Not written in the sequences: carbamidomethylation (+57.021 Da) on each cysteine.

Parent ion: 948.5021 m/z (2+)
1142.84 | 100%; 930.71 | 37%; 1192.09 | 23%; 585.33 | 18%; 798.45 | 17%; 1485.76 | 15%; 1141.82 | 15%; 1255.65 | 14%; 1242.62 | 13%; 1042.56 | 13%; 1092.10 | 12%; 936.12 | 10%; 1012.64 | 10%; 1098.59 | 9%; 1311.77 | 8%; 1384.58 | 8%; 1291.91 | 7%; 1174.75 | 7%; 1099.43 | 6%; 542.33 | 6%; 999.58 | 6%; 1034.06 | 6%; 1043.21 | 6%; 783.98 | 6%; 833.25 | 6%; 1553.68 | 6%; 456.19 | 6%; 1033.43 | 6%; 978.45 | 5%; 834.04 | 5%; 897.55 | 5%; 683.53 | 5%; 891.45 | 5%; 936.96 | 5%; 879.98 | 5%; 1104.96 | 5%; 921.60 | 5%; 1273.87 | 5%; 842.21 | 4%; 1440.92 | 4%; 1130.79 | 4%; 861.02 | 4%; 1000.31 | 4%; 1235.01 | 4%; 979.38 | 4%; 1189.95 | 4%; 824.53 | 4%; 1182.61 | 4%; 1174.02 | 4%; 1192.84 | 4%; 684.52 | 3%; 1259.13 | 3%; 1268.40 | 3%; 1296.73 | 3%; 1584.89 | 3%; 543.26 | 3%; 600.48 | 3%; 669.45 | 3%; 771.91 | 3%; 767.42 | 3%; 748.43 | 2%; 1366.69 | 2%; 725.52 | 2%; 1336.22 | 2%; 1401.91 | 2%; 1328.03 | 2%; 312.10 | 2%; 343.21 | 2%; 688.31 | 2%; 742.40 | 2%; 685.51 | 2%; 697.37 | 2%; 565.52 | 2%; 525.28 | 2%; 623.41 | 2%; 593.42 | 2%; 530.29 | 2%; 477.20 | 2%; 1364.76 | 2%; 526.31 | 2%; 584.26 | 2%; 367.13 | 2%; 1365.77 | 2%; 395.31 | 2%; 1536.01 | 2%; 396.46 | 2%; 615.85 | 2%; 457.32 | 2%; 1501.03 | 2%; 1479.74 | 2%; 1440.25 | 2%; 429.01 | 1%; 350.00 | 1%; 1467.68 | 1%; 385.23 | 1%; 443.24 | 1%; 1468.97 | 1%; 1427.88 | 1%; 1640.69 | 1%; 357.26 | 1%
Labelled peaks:
m/z 343.21: y3
m/z 456.19: y4
m/z 585.33: y5
m/z 798.45: y7
m/z 897.55: y8
m/z 1012.64: y9
m/z 1255.65: y11
m/z 1485.76: y13
m/z 1584.89: y14
m/z 999.58: b9
m/z 1098.59: b10
m/z 1311.77: b12
m/z 1366.69: y12-H2O
m/z 623.41: b6-H2O
m/z 457.32: y4 13C
m/z 1099.43: b10 13C
Likeliest peptide: VLVVTENEDVNVELSAR[Label:13C(6)15N(4)]
Reliability: very strong
Other candidates: none in contention
Mods: a heavy SILAC label on R17
Molecular formula: C74[13C]6H136N18[15N]4O30
Calculated mass: 1894.9875 Da
Mass error: +1.1 ppm
Bond coverage: 9 of 16
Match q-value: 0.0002
Observed mass: 1894.990 Da

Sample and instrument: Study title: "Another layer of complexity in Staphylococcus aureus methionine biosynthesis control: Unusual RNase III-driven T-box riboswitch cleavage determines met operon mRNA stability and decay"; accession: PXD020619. Sampled organism(s): Staphylococcus aureus subsp. aureus str. Newman. The sample: strain: Newman; material: cells; medium: chemically defined medium without methionine; treatment: methionine addition after methionine deprivation; dose: 10 mM methionine. Digestion enzyme: trypsin. Low-resolution MS/MS; allow 0.5 m/z on fragment masses.